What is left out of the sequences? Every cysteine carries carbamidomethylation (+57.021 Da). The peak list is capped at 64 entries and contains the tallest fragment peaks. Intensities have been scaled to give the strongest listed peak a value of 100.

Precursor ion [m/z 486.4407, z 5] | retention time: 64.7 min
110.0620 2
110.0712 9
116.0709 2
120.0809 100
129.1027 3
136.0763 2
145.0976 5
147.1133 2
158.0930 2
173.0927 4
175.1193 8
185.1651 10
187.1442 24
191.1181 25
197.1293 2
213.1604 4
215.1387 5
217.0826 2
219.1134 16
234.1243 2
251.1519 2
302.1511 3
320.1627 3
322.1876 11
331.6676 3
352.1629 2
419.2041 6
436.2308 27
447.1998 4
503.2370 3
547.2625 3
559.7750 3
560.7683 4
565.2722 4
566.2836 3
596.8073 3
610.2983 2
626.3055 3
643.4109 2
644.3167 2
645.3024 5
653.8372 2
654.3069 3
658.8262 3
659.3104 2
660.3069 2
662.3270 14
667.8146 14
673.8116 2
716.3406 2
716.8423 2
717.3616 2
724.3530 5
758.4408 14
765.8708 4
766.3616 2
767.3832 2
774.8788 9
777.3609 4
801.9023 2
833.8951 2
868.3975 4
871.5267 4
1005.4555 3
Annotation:
immonium F: 120.08
y3: 436.23
a2: 191.12
int(TL-CO): 187.14
b2: 219.11
y5: 662.33
y2: 322.19
immonium H: 110.07
y1: 175.12
y3-NH3: 419.20
int(TL): 215.14
y5-NH3: 645.30
int(AT-CO): 145.10
int(AT): 173.09
y6: 777.36
y4: 565.27
y4-H2O: 547.26
y5^2: 331.67
b3-H2O: 302.15
b3: 320.16
y5-H2O: 644.32
int(SE): 217.08
int(HVD): 352.16
int(LH): 251.15
int(TL-H2O): 197.13
y13^2: 833.90
y1-NH3: 158.09
Putative IDs:
#1 FATLSELHCDKLHVDPENFR 0.90
Molecular formula: C107H162N30O33S
Error: +1.2 ppm
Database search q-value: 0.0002
From protein: Hemoglobin subunit beta (HBB, P68871)
Organism: Homo sapiens
Order not shown by the fragments: F1-A2, L4-L7, H8-V14

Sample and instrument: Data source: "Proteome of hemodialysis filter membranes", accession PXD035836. The sample comes from Homo sapiens. For digestion, trypsin was used. Method used for fragmentation: HCD.